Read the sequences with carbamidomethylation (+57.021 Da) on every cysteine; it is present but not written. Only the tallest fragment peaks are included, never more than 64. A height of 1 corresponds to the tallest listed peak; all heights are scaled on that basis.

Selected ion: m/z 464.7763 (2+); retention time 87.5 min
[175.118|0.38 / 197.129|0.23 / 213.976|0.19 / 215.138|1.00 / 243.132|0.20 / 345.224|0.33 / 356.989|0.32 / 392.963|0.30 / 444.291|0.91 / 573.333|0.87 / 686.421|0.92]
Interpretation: EILEVVAR
Match probability: 99%
Next best: none in contention
Mods: none | Molecular formula: C41H73N11O13 | Precursor error: -1.0 ppm | Backbone bonds with an ion: 5 of 7 | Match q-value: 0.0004 | Neutral mass: 927.538 Da | Order not shown by the fragments: E1-I2, V6-A7
Labelled peaks: a2 215.138, y6 686.421, y4 444.291, y5 573.333, y1 175.118, y3 345.224, b2 243.132

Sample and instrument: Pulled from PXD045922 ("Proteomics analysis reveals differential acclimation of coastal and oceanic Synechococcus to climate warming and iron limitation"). Recorded for this sample: organism: Synechococcus sp; material: cells; medium: Aquil synthetic seawater. Proteins were subjected to digestion with trypsin. The peptides were measured on Q Exactive.